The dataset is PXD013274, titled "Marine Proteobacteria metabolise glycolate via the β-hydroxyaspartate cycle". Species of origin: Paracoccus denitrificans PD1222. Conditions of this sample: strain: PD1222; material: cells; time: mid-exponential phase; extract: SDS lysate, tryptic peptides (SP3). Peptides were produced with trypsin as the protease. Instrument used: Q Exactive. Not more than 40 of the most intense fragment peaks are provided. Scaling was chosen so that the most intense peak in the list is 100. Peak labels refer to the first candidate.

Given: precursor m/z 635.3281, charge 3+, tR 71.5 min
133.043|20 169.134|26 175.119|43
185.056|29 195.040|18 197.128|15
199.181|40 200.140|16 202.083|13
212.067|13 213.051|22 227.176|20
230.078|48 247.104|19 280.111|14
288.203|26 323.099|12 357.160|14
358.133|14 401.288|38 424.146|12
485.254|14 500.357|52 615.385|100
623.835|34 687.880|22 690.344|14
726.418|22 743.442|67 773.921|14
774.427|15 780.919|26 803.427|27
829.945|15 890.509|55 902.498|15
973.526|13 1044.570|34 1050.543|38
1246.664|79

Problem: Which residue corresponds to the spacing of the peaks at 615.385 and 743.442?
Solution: With a residue mass of 128.059, glutamine (Q) matches the gap of 128.057.

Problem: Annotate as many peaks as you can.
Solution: 175.119 = y_1, 288.203 = y_2, 401.288 = y_3, 500.357 = y_4, 615.385 = y_5, 743.442 = y_6, 890.509 = y_7, 1050.543 = y_8, 1246.664 = y_10, 623.835 = y_10 2+, 687.880 = y_11 2+, 773.921 = y_13 2+, 230.078 = b_2, 358.133 = b_3, 726.418 = y_6-NH3, 212.067 = b_2-H2O, 213.051 = b_2-NH3, 202.083 = a_2, 169.134 = int. PV-CO, 197.128 = int. PV, 200.140 = int. AK, 357.160 = int. PVC(cam), 485.254 = int. KPVC(cam), 133.043 = Imm-C(cam), 774.427 = y_13 2+ M+1

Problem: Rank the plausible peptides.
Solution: DNQTAKPVC(cam)FQDVILR
Conf.: 0.99
Another precursor seems to contribute: LIAAVIEGSEIR (2+), giving 227.176 = b_2, 690.344 = y_6, 803.427 = y_7, 902.498 = y_8, 973.526 = y_9, 1044.570 = y_10